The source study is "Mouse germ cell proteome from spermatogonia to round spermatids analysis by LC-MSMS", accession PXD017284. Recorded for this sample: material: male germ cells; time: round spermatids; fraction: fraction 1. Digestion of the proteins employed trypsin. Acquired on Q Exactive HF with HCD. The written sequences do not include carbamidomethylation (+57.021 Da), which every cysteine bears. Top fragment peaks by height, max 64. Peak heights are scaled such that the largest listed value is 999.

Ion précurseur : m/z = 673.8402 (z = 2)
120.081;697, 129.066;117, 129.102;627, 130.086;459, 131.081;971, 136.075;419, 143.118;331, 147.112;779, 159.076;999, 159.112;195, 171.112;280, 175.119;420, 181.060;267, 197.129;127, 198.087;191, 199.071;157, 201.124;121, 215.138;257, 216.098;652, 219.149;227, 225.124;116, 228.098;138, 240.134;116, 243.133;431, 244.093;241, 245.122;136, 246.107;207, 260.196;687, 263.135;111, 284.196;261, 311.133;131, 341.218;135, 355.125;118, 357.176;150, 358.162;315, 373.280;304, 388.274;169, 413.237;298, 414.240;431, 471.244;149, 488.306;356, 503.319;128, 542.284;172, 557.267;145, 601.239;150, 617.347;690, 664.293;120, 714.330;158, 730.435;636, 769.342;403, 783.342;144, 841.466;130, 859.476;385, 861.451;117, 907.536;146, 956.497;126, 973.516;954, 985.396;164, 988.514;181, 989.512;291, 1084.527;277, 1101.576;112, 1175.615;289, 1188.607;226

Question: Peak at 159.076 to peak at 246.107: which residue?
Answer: Gap 87.031: serine (S), residue mass 87.032.

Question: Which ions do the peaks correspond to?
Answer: 129.102 -> y1-H2O; 130.086 -> y1-NH3; 131.081 -> a2; 147.112 -> y1; 159.076 -> b2; 198.087 -> internal-SQ-H2O; 215.138 -> internal-EI-CO; 216.098 -> internal-SQ; 225.124 -> internal-EI-H2O; 228.098 -> b3-H2O; 243.133 -> internal-EI; 244.093 -> internal-NE; 246.107 -> b3; 260.196 -> y2; 357.176 -> internal-NEI; 358.162 -> internal-IED; 373.280 -> y3; 471.244 -> internal-IEDL; 488.306 -> y4; 542.284 -> y9-H2O^2; 617.347 -> y5; 730.435 -> y6; 841.466 -> y7-H2O; 859.476 -> y7; 956.497 -> y8-NH3; 973.516 -> y8; 1101.576 -> y9; 1188.607 -> y10

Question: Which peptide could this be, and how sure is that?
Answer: SASQNEIEDLIK
Assignment confidence: 99%